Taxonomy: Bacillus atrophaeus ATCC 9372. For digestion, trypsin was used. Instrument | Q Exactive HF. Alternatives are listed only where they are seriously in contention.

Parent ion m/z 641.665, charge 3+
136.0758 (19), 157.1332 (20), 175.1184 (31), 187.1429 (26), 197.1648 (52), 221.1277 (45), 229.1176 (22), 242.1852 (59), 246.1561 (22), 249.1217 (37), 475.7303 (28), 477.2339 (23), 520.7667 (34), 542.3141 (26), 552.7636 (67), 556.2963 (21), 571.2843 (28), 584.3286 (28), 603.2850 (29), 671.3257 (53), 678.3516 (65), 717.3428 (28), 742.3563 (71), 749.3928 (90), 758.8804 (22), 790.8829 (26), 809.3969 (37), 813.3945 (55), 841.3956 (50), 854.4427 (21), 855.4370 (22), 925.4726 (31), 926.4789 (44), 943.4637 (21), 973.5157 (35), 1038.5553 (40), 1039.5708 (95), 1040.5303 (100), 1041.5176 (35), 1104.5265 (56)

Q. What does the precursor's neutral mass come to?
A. A neutral mass of 1921.973 Da follows from (m/z − 1.00728) × 3.

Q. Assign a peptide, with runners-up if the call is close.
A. KITFLDTPGHAAFTTM[Oxidation]R - firm, 98%

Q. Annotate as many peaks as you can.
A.
* 175.12 = y1
* 242.19 = b2
* 475.73 = y8²⁺
* 477.23 = internal TFLD
* 520.77 = y10-CH4SO²⁺
* 552.76 = y10²⁺
* 603.29 = y11²⁺
* 671.33 = y5
* 678.35 = y6-CH4SO
* 717.34 = y13²⁺
* 742.36 = y6
* 749.39 = y7-CH4SO
* 758.88 = y14-CH4SO²⁺
* 790.88 = y14²⁺
* 813.39 = y7
* 841.40 = y15²⁺
* 1040.53 = y10-CH4SO
* 1104.53 = y10

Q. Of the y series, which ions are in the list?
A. y1, y5, y6, y7, y8, y10, y11, y13, y14 and y15.

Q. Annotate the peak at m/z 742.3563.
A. Assignment for m/z 742.3563: y6, i.e. the last 6 residues (AFTTMR), charge 1+.

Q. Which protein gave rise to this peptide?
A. Translation initiation factor IF-2 (infB, A0ABM5LWF1), residues 271 to 287.